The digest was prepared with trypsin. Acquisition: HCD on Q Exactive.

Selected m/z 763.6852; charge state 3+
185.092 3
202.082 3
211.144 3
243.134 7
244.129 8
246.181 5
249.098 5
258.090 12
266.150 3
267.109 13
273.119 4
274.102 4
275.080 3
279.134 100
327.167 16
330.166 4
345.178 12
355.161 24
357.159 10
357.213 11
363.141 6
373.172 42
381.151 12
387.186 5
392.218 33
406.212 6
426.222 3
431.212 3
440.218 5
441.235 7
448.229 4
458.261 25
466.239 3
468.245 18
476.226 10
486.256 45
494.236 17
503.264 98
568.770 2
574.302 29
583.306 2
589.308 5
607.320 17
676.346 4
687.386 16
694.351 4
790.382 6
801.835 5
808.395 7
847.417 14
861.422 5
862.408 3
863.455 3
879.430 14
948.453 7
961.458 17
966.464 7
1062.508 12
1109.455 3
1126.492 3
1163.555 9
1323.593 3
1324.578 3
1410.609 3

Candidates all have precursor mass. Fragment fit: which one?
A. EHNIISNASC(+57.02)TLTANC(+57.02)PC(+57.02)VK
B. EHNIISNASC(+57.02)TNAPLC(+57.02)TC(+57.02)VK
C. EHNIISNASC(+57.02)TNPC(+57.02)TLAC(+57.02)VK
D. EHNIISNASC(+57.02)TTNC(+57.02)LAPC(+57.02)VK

EHNIISNASC(+57.02)TTNC(+57.02)LAPC(+57.02)VK, labeled D. Matching the b and y ions to the spectrum gives 17 for A, 17 for B, 17 for C and 22 for D.

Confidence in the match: confident, 99%
Assignments:
246.181 y2
406.212 y3
503.264 y4
574.302 y5
687.386 y6
847.417 y7
961.458 y8
1062.508 y9
1163.555 y10
1323.593 y11
1410.609 y12
267.109 b2
381.151 b3
494.236 b4
607.320 b5
694.351 b6
808.395 b7
879.430 b8
440.218 b8 2+
966.464 b9
1126.492 b10
801.835 b14 2+
249.098 b2-H2O
363.141 b3-H2O
476.226 b4-H2O
589.308 b5-H2O
676.346 b6-H2O
790.382 b7-H2O
861.422 b8-H2O
862.408 b8-NH3
431.212 b8-H2O 2+
948.453 b9-H2O
466.239 a4
202.082 int. SN
258.090 int. PC(+57.02)
273.119 int. SNA
275.080 int. NC(+57.02)
357.159 int. PC(+57.02)V